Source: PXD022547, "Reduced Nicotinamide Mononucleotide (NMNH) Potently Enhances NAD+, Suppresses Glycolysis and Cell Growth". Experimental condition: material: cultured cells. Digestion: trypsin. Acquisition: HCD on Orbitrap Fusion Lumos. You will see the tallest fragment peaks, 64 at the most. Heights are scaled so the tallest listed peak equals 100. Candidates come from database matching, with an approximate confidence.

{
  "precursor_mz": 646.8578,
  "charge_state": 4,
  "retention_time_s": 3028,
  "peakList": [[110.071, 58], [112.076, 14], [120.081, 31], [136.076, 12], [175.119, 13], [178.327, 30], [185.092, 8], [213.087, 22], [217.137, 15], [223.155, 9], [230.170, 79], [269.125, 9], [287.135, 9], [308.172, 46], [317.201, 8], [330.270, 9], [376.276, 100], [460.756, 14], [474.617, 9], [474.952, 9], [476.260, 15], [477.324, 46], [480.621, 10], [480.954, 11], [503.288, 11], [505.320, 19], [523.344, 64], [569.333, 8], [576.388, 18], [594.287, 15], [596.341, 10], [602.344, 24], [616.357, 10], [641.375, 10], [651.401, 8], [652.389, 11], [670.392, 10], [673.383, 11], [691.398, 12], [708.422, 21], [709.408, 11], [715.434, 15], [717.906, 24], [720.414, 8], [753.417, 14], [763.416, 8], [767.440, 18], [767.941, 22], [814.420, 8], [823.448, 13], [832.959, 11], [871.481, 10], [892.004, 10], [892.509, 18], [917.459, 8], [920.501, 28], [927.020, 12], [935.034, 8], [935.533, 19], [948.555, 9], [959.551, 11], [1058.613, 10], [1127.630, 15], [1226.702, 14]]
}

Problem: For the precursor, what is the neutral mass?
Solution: A neutral mass of 2583.402 Da follows from (m/z − 1.00728) × 4.

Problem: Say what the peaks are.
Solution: 110.071 = immonium H, 120.081 = immonium F, 185.092 = internal PD-CO, 213.087 = internal PD, 230.170 = tag ion, 308.172 = b3, 376.276 = y1, 460.756 = y6++, 476.260 = b5, 523.344 = y2, 596.341 = b9++, 651.401 = y3, 673.383 = b11-H2O++, 691.398 = y4-NH3, 708.422 = y4, 717.906 = b12++, 767.440 = b13++, 767.941 = b13++ iso1, 823.448 = y5, 832.959 = b14++, 920.501 = y6

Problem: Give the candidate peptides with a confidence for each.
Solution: IGHPAPNFK(tmt)ATAVMPDGQFK(tmt)
Reliability: 99%

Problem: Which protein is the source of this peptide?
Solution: Peroxiredoxin-1 (PRDX1, Q06830), residues 8 to 27.

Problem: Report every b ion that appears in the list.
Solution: b3, b5, b9, b12, b13 and b14.

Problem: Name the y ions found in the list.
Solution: y1, y2, y3, y4, y5 and y6.